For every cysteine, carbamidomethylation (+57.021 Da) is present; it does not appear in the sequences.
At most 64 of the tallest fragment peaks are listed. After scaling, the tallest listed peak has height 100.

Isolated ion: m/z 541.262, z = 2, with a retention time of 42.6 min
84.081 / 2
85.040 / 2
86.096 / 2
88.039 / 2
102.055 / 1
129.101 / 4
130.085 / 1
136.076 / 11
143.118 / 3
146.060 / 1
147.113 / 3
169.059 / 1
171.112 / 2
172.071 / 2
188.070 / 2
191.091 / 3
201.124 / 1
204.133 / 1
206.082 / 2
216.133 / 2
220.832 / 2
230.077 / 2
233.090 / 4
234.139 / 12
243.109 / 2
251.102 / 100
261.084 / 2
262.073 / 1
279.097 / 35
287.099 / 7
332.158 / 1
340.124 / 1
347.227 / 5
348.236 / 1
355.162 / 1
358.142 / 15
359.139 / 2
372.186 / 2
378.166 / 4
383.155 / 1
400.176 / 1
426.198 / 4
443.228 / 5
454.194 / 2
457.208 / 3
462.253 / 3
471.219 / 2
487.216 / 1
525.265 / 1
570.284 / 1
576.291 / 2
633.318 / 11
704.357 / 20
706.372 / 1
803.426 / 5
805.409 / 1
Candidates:
1. DYVAGNDISK, 99%
Chemical formula: C46H72N12O18
Calculated mass: 1080.5088 Da
Bonds covered: 7 of 9
Organism: Streptococcus pneumoniae
Observed mass: 1080.509 Da
Assigned peaks: 84.081 is imm K-17, 86.096 is imm L/I, 88.039 is a1, 129.101 is y1-18, 130.085 is y1-17, 136.076 is imm Y, 143.118 is int. VA-28, 147.113 is y1, 171.112 is int. VA, 172.071 is int. GN, 201.124 is int. IS, 216.133 is y2-18, 230.077 is int. ND, 243.109 is int. AGN, 251.102 is a2, 261.084 is b2-18, 279.097 is b2, 287.099 is int. GND, 347.227 is y3, 378.166 is b3, 462.253 is y4, 576.291 is y5, 633.318 is y6, 704.357 is y7, 803.426 is y8

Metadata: Species in the dataset: Streptococcus pneumoniae TIGR4 and Streptococcus pneumoniae D39. Proteolysis was carried out with trypsin. Analysis was carried out on Q Exactive HF.